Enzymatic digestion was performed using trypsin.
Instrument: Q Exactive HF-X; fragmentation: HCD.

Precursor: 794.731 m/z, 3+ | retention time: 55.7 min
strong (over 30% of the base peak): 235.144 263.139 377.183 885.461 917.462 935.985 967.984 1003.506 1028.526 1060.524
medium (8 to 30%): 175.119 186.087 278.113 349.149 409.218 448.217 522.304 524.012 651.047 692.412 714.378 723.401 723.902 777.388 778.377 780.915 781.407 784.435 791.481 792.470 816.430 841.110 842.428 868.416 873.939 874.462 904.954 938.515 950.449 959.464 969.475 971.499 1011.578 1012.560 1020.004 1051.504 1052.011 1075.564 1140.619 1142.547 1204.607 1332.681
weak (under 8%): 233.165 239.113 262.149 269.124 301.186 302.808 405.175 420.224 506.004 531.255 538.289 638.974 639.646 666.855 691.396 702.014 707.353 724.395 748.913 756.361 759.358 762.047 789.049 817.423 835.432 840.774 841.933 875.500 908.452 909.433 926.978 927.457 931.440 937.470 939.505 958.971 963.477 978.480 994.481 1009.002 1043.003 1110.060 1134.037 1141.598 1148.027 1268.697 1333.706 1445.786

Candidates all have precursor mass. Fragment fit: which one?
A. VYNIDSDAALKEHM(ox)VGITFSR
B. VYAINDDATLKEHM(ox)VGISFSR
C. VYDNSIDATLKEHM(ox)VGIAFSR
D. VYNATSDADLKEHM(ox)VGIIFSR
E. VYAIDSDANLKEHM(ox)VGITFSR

D, that is, VYNATSDADLKEHM(ox)VGIIFSR.

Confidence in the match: high, 99%
Labelled peaks: 235.144 is a2 | 1060.524 is y19^2 | 967.984 is y17^2 | 917.462 is y16^2 | 263.139 is b2 | 1028.526 is y19-CH4SO^2 | 377.183 is b3 | 935.985 is y17-CH4SO^2 | 1003.506 is y18^2 | 885.461 is y16-CH4SO^2 | 692.412 is y6 | 816.430 is y14^2 | 278.113 is internal YN | 971.499 is y18-CH4SO^2 | 723.902 is y12^2 M+1 | 723.401 is y12^2 | 791.481 is y7 | 1075.564 is y9 | 1204.607 is y10 | 873.939 is y15^2 | 1052.011 is b19-H2O^2 | 1140.619 is y10-CH4SO | 522.304 is y4 | 938.515 is y8 | 1011.578 is y9-CH4SO | 409.218 is y3 | 448.217 is b4 | 175.119 is y1 | 780.915 is y13^2 | 784.435 is y14-CH4SO^2 | 186.087 is internal NA | 1051.504 is y19-H2O^2 | 349.149 is internal YNA | 959.464 is y17-NH3^2 | 748.913 is y13-CH4SO^2 | 691.396 is y12-CH4SO^2 | 666.855 is y11^2 | 538.289 is y9^2 | 789.049 is prec-NH3^3 | 958.971 is y17-H2O^2 | 420.224 is a4 | 531.255 is b5-H2O | 707.353 is y19^3 | 262.149 is y2 | 908.452 is y16-H2O^2 | 994.481 is y18-H2O^2 | 1445.786 is y12 | 978.480 is b18-H2O^2